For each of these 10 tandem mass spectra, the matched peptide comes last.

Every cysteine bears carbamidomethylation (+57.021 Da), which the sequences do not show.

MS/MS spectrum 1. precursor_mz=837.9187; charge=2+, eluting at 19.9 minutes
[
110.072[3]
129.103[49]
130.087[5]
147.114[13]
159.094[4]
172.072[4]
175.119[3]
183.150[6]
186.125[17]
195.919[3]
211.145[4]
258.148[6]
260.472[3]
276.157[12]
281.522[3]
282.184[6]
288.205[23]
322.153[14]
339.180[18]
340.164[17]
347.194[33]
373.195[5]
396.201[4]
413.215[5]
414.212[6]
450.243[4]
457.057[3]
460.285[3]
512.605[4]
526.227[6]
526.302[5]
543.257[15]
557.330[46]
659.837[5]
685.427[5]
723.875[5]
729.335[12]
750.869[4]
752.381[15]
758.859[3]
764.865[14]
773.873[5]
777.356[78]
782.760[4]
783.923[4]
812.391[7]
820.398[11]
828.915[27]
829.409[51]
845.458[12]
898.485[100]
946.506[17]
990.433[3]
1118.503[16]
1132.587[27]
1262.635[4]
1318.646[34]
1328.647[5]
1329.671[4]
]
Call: GNGKGEWTCKPIAEK 0.99
Theoretical neutral mass: 1673.8195 Da; Protein match: Fibronectin (FN1, P02751)
Explained peaks: 129.103 (y1-H2O); 130.087 (y1-NH3); 147.114 (y1); 159.094 (imm. W); 172.072 (b2); 183.150 (int. PI-CO); 186.125 (int. GK); 211.145 (int. PI); 258.148 (y2-H2O); 276.157 (y2); 282.184 (int. PIA); 339.180 (b4-H2O); 340.164 (b4-NH3); 347.194 (y3); 396.201 (b5-H2O); 414.212 (b5); 460.285 (y4); 526.227 (b6-NH3); 543.257 (b6); 557.330 (y5); 659.837 (y11 2+); 685.427 (y6); 723.875 (y12 2+); 729.335 (b7); 752.381 (y13 2+); 764.865 (b14 2+); 828.915 (precursor-H2O 2+); 829.409 (precursor-NH3 2+); 845.458 (y7); 946.506 (y8); 1118.503 (b10); 1132.587 (y9); 1318.646 (y11); 1328.647 (b12)

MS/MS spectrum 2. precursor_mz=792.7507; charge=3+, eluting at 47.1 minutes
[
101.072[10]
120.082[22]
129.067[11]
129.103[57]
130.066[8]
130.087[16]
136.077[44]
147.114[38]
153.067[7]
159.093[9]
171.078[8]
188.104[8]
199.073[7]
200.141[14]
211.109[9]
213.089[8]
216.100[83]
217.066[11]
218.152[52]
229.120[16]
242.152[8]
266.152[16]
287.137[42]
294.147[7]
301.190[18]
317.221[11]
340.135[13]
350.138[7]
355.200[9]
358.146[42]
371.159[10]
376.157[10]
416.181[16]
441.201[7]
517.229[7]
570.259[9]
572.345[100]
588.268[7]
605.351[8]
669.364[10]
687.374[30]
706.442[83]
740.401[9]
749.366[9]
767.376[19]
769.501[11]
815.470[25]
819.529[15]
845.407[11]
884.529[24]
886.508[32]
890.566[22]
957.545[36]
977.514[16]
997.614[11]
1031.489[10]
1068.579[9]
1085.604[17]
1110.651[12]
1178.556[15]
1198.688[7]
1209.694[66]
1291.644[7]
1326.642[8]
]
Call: TNAETAKEWFLQAAKDPSAVAK 0.99
Theoretical neutral mass: 2375.2121 Da; Protein match: Glucose-6-phosphate isomerase (GPI, P06744)
Explained peaks: 101.072 (imm. Q); 120.082 (imm. F); 129.103 (y1-H2O); 130.087 (y1-NH3); 147.114 (y1); 159.093 (imm. W); 188.104 (a2); 199.073 (b2-NH3); 200.141 (y2-H2O); 213.089 (int. DP); 216.100 (b2); 218.152 (y2); 242.152 (int. LQ); 287.137 (b3); 301.190 (int. TAK); 317.221 (y3); 355.200 (int. PSAV); 371.159 (int. DPSA); 416.181 (b4); 517.229 (b5); 570.259 (b6-H2O); 572.345 (y6); 588.268 (b6); 669.364 (y7-H2O); 687.374 (y7); 815.470 (y8); 845.407 (b8); 886.508 (y9); 957.545 (y10); 1031.489 (b9); 1068.579 (y11-NH3); 1085.604 (y11); 1178.556 (b10); 1198.688 (y12); 1291.644 (b11)

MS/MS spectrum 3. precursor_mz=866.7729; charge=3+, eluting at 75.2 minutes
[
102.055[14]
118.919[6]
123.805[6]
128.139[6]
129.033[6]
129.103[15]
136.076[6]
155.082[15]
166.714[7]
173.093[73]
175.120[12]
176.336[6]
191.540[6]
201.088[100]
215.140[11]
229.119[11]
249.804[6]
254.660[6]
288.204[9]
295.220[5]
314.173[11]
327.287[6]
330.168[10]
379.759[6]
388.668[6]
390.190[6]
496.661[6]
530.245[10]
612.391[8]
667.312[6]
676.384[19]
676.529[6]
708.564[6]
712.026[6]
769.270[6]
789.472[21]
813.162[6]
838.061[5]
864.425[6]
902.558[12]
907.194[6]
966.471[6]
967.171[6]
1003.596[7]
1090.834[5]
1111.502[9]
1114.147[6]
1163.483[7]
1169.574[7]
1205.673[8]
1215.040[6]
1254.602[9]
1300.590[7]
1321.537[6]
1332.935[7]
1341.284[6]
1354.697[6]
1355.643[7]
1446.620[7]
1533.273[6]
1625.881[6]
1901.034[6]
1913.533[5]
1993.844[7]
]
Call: AELDTLNEESYKDSTLIM(+15.99)QLLR 0.90
Theoretical neutral mass: 2597.2894 Da; Protein match: 14-3-3 protein beta/alpha (YWHAB, P31946)
Explained peaks: 102.055 (imm. E); 136.076 (imm. Y); 173.093 (a2); 175.120 (y1); 201.088 (b2); 215.140 (int. TL); 229.119 (int. LD); 288.204 (y2); 314.173 (b3); 330.168 (int. LDT); 530.245 (b5); 676.384 (y5); 789.472 (y6); 902.558 (y7); 1003.596 (y8); 1205.673 (y10)

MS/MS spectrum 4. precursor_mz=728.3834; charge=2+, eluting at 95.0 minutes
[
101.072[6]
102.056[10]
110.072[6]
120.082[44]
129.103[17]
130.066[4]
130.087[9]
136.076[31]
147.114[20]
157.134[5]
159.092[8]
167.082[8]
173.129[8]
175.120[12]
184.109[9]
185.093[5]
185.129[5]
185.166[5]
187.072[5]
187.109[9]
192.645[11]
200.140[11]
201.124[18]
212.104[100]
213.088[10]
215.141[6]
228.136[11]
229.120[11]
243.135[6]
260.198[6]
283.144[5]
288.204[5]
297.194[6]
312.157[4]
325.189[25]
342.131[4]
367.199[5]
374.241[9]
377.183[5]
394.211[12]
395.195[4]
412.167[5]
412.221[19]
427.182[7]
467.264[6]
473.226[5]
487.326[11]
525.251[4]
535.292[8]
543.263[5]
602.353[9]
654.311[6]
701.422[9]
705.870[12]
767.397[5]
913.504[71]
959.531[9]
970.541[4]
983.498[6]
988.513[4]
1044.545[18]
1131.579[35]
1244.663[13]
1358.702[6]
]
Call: PNISMPDVDLNLK 0.99
Theoretical neutral mass: 1454.7439 Da; Protein match: Neuroblast differentiation-associated protein AHNAK (AHNAK, Q09666)
Explained peaks: 129.103 (y1-H2O); 130.087 (y1-NH3); 147.114 (y1); 173.129 (int. IS-CO); 184.109 (a2); 185.093 (int. PD-CO); 200.140 (int. NI-CO); 201.124 (int. IS); 212.104 (b2); 213.088 (int. PD); 228.136 (int. NI); 229.120 (int. DL); 260.198 (y2); 297.194 (a3); 312.157 (int. PDV); 325.189 (b3); 374.241 (y3); 394.211 (b4-H2O); 395.195 (b4-NH3); 412.221 (b4); 427.182 (int. PDVD); 487.326 (y4); 525.251 (b5-H2O); 543.263 (b5); 602.353 (y5); 654.311 (int. PDVDLN); 701.422 (y6); 913.504 (y8); 1044.545 (y9); 1131.579 (y10); 1244.663 (y11); 1358.702 (y12)

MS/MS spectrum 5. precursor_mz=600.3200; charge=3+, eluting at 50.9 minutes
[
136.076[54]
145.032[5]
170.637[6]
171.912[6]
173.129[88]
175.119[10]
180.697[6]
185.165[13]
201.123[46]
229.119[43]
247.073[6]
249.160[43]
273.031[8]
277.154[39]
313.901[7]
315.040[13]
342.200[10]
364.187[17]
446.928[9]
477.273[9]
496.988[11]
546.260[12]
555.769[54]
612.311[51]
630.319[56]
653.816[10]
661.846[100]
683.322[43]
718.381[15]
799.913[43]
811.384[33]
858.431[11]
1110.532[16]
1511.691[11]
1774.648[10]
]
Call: SLYIVLGELQHQQDR 0.99
Theoretical neutral mass: 1797.9373 Da; Protein match: CST complex subunit TEN1 (TEN1, Q86WV5)
Explained peaks: 136.076 (imm. Y); 173.129 (a2); 175.119 (y1); 201.123 (b2); 249.160 (int. LY-CO); 277.154 (int. LY); 364.187 (b3); 477.273 (b4); 546.260 (y4); 555.769 (y9 2+); 612.311 (y10 2+); 661.846 (y11 2+); 683.322 (y5); 718.381 (y12 2+); 799.913 (y13 2+); 811.384 (y6); 1110.532 (y9)

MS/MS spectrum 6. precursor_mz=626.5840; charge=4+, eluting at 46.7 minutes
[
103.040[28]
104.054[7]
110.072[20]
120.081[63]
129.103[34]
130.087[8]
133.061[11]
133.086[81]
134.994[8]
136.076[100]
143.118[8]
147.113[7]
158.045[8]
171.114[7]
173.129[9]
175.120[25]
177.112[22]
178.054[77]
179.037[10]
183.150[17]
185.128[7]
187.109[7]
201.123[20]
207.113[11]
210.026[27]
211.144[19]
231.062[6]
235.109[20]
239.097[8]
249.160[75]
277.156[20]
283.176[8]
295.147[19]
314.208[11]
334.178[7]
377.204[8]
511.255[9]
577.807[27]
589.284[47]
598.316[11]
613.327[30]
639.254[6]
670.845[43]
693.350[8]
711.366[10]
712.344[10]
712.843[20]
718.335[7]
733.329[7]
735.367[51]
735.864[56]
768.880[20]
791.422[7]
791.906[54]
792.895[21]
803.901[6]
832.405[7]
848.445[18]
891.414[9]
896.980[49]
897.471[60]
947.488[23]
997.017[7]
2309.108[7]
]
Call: YIYAVTPLLEDALMDRDLVHR 0.99
Theoretical neutral mass: 2502.2941 Da; Protein match: Splicing factor 3B subunit 1 (SF3B1, O75533)
Explained peaks: 104.054 (imm. M); 110.072 (imm. H); 136.076 (imm. Y); 143.118 (int. AV-CO); 171.114 (int. AV); 173.129 (int. VT-CO); 175.120 (y1); 183.150 (int. PL-CO); 185.128 (int. AL); 201.123 (int. VT); 207.113 (int. YA-CO); 211.144 (int. PL); 235.109 (int. YA); 249.160 (a2); 277.156 (b2); 295.147 (y2-NH3); 334.178 (int. YAV); 511.255 (b4); 577.807 (y9 2+); 598.316 (y15 3+); 613.327 (y10 2+); 670.845 (y11 2+); 693.350 (b6-H2O); 711.366 (b6); 735.367 (y12 2+); 735.864 (y12 2+ isotope); 791.906 (y13 2+); 848.445 (y14 2+); 896.980 (y15 2+); 947.488 (y16 2+); 997.017 (y17 2+)

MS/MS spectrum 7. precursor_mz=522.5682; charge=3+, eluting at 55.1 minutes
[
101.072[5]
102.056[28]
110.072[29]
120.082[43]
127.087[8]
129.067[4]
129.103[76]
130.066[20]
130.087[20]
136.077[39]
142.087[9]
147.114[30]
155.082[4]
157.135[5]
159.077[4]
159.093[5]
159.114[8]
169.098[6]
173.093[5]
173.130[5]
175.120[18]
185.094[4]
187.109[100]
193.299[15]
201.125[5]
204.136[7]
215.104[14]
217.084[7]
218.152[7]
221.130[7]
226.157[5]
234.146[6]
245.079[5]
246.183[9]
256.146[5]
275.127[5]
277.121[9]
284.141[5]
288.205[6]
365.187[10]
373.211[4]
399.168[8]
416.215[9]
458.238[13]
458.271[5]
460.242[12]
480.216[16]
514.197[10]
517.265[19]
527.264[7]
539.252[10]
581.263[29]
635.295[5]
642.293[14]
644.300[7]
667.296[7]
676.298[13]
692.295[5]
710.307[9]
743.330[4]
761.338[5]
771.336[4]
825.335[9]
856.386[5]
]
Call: DVKPWDDETDM(+15.99)AK 0.99
Theoretical neutral mass: 1564.6715 Da; Protein match: Elongation factor 1-beta (EEF1B2, P24534)
Explained peaks: 102.056 (imm. E); 129.103 (y1-H2O); 130.087 (y1-NH3); 147.114 (y1); 159.093 (imm. W); 187.109 (a2); 201.125 (y2-NH3); 215.104 (b2); 218.152 (y2); 365.187 (y3); 399.168 (int. PWD); 416.215 (y4-CH4SO); 480.216 (y4); 514.197 (int. PWDD); 517.265 (y5-CH4SO); 527.264 (int. KPWD); 581.263 (y5); 644.300 (y11-CH4SO 2+); 667.296 (y11-H2O 2+); 676.298 (y11 2+); 692.295 (y6-H2O); 710.307 (y6); 761.338 (y7-CH4SO); 825.335 (y7); 856.386 (b7)

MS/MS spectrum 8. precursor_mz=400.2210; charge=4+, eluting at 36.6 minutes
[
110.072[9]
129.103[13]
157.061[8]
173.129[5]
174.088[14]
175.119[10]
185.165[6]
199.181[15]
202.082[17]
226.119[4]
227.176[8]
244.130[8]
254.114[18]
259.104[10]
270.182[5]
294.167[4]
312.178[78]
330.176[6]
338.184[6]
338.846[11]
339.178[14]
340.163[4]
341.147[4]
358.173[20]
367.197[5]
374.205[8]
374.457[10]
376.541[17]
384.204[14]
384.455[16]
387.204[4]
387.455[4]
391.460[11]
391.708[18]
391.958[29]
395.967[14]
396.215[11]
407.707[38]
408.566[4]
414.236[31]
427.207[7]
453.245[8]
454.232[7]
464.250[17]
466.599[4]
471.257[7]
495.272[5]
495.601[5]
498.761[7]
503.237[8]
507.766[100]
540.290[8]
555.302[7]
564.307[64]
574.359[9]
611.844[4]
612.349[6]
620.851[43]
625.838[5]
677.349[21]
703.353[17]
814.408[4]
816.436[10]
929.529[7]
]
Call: NSGVILSIHHLDHR 0.99
Theoretical neutral mass: 1596.8485 Da; Protein match: Protein kinase C-binding protein NELL2 (NELL2, Q99435)
Explained peaks: 110.072 (imm. H); 174.088 (a2); 175.119 (y1); 199.181 (int. IL-CO); 202.082 (b2); 226.119 (int. SGV-H2O); 227.176 (int. IL); 244.130 (int. SGV); 259.104 (b3); 270.182 (int. GVI); 294.167 (y2-H2O); 312.178 (y2); 330.176 (y5-H2O 2+); 338.184 (int. SIH); 338.846 (y8 3+); 339.178 (y5 2+); 340.163 (b4-H2O); 341.147 (b4-NH3); 358.173 (b4); 376.541 (y9 3+); 395.967 (precursor-NH3 4+); 396.215 (precursor-NH3 4+ isotope); 407.707 (y6 2+); 414.236 (y10 3+); 427.207 (y3); 453.245 (b5-H2O); 454.232 (b5-NH3); 464.250 (y7 2+); 471.257 (b5); 495.272 (y13 3+); 498.761 (y8-H2O 2+); 503.237 (int. HHLD); 507.766 (y8 2+); 540.290 (y4); 555.302 (y9-H2O 2+); 564.307 (y9 2+); 611.844 (y10-H2O 2+); 612.349 (y10-H2O 2+ isotope); 620.851 (y10 2+); 677.349 (y5); 814.408 (y6)

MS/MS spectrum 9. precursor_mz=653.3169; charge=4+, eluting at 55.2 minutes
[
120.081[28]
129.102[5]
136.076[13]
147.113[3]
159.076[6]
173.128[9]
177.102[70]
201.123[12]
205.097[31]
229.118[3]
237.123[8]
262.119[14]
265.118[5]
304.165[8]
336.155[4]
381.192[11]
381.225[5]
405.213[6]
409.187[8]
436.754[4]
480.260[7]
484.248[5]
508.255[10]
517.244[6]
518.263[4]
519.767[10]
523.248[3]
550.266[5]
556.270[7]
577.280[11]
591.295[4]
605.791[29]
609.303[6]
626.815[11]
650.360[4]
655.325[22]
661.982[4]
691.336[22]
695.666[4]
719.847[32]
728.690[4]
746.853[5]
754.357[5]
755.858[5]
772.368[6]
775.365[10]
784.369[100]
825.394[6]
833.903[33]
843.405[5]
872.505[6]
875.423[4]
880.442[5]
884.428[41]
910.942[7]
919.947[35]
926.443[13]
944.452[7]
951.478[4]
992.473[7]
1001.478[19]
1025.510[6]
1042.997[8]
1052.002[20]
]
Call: GFGFVTYATVEEVDAAMN(+0.98)ARPHKV 0.90
Theoretical neutral mass: 2609.2584 Da
Explained peaks: 120.081 (imm. F); 136.076 (imm. Y); 173.128 (int. VT-CO); 177.102 (a2); 201.123 (int. VT); 205.097 (b2); 229.118 (int. VE); 262.119 (b3); 409.187 (b4); 508.255 (b5); 523.248 (y14 3+); 556.270 (y15 3+); 591.295 (b6-H2O); 605.791 (y11 2+); 609.303 (b6); 655.325 (y12 2+); 719.847 (y13 2+); 754.357 (b7-H2O); 772.368 (b7); 775.365 (y14-H2O 2+); 784.369 (y14 2+); 825.394 (b8-H2O); 833.903 (y15 2+); 843.405 (b8); 875.423 (y16-H2O 2+); 884.428 (y16 2+); 910.942 (y17-H2O 2+); 919.947 (y17 2+); 926.443 (b9-H2O); 944.452 (b9); 992.473 (y18-H2O 2+); 1001.478 (y18 2+); 1025.510 (b10-H2O); 1042.997 (y19-H2O 2+); 1052.002 (y19 2+)

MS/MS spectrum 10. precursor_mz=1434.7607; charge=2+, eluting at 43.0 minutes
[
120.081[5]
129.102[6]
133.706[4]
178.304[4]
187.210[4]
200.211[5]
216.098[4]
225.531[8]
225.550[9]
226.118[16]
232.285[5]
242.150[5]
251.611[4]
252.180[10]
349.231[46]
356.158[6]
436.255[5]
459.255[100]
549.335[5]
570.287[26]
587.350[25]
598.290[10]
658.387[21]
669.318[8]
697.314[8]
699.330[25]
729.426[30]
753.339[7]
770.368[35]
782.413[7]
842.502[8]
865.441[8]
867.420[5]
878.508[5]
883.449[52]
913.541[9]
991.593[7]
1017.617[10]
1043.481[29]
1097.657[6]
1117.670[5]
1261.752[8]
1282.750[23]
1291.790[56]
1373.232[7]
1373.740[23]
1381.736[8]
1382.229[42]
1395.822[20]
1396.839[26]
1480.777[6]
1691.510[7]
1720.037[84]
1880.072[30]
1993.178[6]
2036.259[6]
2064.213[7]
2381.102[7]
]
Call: (+42.01)-M(+15.99)SASQLEALCPQVINAALALAAKPQSK 0.90
Theoretical neutral mass: 2867.4885 Da; Protein match: Catenin alpha-1 (CTNNA1, P35221)
Explained peaks: 129.102 (y1-H2O); 459.255 (y4); 587.350 (y5); 658.387 (y6); 729.426 (y7); 842.502 (y8); 913.541 (y9); 1097.657 (y11); 1282.750 (y13); 1395.822 (y14); 1720.037 (y17); 1880.072 (y18)

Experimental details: The material is from Homo sapiens. Fragmentation was done with HCD.